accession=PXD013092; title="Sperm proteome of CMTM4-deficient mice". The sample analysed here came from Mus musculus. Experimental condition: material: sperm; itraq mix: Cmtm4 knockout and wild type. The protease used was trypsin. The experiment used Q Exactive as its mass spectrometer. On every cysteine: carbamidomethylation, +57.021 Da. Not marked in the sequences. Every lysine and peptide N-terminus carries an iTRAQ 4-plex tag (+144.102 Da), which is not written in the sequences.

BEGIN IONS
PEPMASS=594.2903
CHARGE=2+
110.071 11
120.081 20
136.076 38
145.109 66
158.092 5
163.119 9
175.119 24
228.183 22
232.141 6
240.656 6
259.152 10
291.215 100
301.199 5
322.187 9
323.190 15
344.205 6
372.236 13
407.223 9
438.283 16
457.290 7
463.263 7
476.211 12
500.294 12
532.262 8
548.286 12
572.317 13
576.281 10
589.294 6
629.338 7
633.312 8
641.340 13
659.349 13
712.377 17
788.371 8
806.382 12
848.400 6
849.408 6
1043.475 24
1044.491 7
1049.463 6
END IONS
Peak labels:
y1+ +R: 175.119
y2+ +F: 322.187
y5+ +LYN: 712.377
b1+ +S: 232.141
b3+ +ED: 476.211
b4+ +L: 589.294
y1-NH3+: 158.092
immonium F: 120.081
immonium Y: 136.076
tag ion: 145.109
Ranking:
* SEDLYNFR, probable
* AQIDSM(+15.99)YLS, unlikely
Calculated mass: 1186.5740 Da; Error: -6.7 ppm; Matched intensity: 34%; Source protein: Cystatin-11 (Cst11, Q9D269); Measured neutral mass: 1186.566 Da; Residues whose order the peaks leave open: E2-D3, Y5-N6